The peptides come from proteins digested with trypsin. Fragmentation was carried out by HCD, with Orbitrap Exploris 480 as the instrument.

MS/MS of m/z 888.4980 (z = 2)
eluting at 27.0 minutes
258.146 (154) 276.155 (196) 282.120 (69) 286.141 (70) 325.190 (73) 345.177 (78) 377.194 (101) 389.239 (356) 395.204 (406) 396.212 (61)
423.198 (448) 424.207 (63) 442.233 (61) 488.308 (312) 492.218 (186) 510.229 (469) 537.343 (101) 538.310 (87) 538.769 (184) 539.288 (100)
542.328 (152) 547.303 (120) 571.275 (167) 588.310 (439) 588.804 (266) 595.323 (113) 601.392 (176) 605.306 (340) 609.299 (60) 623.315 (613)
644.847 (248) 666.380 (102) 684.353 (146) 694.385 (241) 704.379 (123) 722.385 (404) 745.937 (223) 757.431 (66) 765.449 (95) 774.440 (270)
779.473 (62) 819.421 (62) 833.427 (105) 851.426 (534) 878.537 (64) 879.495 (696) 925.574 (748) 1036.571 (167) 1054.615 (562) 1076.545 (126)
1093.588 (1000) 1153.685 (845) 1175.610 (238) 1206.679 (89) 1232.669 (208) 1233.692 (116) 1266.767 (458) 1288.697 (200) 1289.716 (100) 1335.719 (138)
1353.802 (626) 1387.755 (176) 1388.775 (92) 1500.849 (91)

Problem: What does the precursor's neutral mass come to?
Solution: 1774.981 Da, the result of (m/z minus 1.00728) times 2.

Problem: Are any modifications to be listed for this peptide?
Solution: None to report.

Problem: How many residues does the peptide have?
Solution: It contains 16 residues.

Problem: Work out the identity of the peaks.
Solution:
a3: 258.146
y2: 276.155
int GHS: 282.120
b3: 286.141
int PQV: 325.190
y3: 389.239
a4: 395.204
b4: 423.198
y4: 488.308
b5-H2O: 492.218
b5: 510.229
int PQVIV: 537.343
b10++: 538.769
b11++: 588.310
a6: 595.323
y5: 601.392
b6-H2O: 605.306
b6: 623.315
b12++: 644.847
b13++: 694.385
b7-H2O: 704.379
b7: 722.385
y13++: 745.937
y14-H2O++: 765.449
y14++: 774.440
b8-H2O: 833.427
b8: 851.426
precursor-H2O++: 879.495
y8: 925.574
y9: 1054.615
b10: 1076.545
y10: 1153.685
b11: 1175.610
y11: 1266.767
b12: 1288.697
y12: 1353.802
b13: 1387.755
b14: 1500.849

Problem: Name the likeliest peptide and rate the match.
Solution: LDGHSIVEPQVIVLEK
Confidence in the match: 0.99

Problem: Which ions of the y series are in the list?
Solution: y2, y3, y4, y5, y8, y9, y10, y11, y12, y13 and y14.

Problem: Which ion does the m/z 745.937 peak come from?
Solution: m/z: 745.937 | Ion: y13++ | Description: the last 13 residues (HSIVEPQVIVLEK), charge 2+